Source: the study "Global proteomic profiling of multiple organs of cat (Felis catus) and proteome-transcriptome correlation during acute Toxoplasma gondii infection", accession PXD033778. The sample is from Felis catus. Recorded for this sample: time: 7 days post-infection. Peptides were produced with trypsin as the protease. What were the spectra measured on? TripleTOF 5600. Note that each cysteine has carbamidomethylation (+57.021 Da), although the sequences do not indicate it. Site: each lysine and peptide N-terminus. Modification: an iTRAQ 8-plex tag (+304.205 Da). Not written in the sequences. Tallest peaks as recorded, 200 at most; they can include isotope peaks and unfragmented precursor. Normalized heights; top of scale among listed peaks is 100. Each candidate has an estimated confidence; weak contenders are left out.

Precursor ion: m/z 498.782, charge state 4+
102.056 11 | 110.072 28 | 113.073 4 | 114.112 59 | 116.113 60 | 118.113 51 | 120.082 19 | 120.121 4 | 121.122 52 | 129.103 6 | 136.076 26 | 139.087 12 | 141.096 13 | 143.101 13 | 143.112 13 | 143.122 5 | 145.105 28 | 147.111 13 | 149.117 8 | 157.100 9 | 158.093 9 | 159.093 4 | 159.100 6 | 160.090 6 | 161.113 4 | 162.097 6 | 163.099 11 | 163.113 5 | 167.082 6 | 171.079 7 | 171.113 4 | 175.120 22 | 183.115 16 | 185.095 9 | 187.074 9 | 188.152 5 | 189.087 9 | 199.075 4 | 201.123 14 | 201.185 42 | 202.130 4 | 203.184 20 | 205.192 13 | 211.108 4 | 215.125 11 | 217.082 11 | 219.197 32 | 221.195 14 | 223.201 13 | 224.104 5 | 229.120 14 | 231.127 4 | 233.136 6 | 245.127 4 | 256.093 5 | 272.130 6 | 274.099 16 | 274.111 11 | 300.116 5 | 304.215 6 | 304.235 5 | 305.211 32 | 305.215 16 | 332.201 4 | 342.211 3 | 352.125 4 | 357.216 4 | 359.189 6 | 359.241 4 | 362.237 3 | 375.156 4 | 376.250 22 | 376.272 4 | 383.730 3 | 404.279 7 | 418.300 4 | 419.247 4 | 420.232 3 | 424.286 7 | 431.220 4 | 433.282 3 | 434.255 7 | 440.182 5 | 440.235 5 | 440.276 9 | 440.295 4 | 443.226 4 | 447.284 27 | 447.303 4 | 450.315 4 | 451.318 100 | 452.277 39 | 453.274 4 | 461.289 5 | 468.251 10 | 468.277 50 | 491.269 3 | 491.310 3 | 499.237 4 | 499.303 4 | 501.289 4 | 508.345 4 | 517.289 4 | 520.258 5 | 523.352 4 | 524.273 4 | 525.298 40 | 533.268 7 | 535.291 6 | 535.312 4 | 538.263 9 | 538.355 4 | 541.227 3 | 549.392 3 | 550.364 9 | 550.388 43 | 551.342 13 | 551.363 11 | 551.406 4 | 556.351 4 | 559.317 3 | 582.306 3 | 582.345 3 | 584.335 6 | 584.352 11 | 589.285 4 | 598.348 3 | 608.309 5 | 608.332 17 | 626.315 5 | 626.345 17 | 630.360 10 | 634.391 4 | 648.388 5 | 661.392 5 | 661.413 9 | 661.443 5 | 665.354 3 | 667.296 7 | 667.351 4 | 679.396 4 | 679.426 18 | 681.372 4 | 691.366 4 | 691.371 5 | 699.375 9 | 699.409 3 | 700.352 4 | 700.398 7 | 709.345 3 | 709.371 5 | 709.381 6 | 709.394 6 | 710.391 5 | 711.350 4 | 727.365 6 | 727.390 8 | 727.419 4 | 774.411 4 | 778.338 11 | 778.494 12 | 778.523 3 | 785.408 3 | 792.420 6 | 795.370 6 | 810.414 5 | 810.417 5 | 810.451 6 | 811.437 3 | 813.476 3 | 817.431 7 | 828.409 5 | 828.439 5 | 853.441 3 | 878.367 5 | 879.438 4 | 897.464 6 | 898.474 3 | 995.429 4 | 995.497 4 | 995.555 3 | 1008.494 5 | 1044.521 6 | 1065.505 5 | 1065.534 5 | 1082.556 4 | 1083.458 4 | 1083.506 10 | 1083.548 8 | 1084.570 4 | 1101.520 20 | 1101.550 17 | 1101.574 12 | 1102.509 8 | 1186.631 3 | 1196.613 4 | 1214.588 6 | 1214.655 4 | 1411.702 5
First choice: YGTTTSEGIVEVK - 0.99
Mods: only the fixed ones
Formula: C74[13C]14H146N20[15N]2O29
Matched intensity: 36%
Bonds covered: 11 of 12
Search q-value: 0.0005
From protein: Acrosin (CFI, A0ABI7ZBP8)
Organism: Felis catus
Identified fragments: 102.056 -> imm E, 114.112 -> reporter, 116.113 -> reporter, 118.113 -> reporter, 120.121 -> reporter, 121.122 -> reporter, 136.076 -> imm Y, 305.211 -> cleaved tag, 440.276 -> a1, 451.318 -> y1, 468.277 -> b1, 525.298 -> b2, 550.388 -> y2, 598.348 -> a3, 608.332 -> b3-H2O, 626.345 -> b3, 661.413 -> y3-H2O, 679.426 -> y3, 709.381 -> b4-H2O, 710.391 -> b4-H2O 13C, 727.390 -> b4, 778.494 -> y4, 810.417 -> b5-H2O, 828.439 -> b5, 897.464 -> b6-H2O, 898.474 -> b6-H2O 13C, 1044.521 -> b7, 1083.506 -> b8-H2O, 1101.550 -> b8, 1196.613 -> b9-H2O